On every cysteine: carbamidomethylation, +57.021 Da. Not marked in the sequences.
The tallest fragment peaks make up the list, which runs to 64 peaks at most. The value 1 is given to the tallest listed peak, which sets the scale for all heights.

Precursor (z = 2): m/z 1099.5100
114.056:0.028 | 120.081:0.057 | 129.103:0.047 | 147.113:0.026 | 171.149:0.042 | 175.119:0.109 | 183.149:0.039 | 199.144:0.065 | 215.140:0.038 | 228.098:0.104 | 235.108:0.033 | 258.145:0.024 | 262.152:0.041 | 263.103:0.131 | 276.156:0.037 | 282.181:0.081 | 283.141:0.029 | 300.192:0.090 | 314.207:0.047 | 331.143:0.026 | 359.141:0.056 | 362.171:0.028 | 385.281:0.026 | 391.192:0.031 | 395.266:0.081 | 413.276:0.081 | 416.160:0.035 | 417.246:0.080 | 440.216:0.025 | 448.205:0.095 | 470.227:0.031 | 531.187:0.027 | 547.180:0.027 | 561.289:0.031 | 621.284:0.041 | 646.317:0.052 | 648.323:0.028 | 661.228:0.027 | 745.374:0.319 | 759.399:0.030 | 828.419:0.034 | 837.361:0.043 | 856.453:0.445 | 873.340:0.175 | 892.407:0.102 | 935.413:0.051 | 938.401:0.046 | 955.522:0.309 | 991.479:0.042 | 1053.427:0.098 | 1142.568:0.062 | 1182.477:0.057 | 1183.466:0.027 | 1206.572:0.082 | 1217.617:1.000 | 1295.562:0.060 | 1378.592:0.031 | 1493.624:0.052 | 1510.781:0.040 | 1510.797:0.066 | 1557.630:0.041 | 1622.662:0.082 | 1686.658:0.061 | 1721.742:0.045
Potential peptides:
1. VVTLVEDM(ox)LEDTSETEESR | strong, 90%
PTMs: oxidation on M8
Molecular formula: C89H148N22O40S
Mass error: +5.0 ppm
Source protein: peptidylprolyl isomerase (LOC118269798, A0A2H1W3B0)
Organism: Spodoptera frugiperda
Measured neutral mass: 2197.005 Da
Residues whose order the peaks leave open: D7-M8, S13-E14, T15-E16
Marked peaks:
| m/z | ion |
|---|---|
| 175.119 | y1+ |
| 1053.427 | y9+ |
| 300.192 | b3+ |
| 1622.662 | y14-CH4SO+ |
| 282.181 | b3-H2O+ |
| 395.266 | b4-H2O+ |
| 413.276 | b4+ |
| 199.144 | b2+ |
| 1686.658 | y14+ |
| 1295.562 | y11+ |
| 1182.477 | y10+ |
| 1493.624 | y13-CH4SO+ |
| 314.207 | internal VTL |
| 938.401 | y8+ |
| 1721.742 | y15-CH4SO+ |
| 837.361 | y7+ |
| 171.149 | a2+ |
| 262.152 | y2+ |
| 621.284 | y5+ |
| 1557.630 | y13+ |
| 1378.592 | y12-CH4SO+ |
| 391.192 | y3+ |
| 385.281 | a4+ |

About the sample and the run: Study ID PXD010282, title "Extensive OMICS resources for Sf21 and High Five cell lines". The study's record names Spodoptera frugiperda and Trichoplusia ni. The sample: strain: Sf21; material: cells; extract: tryptic peptides, high pH reversed-phase prefractionated; method: MaxQuant Andromeda peak list, HCD FTMS. Digestion: trypsin. The peak lists were processed by MaxQuant, which moves fragments of known charge to their 1+ m/z.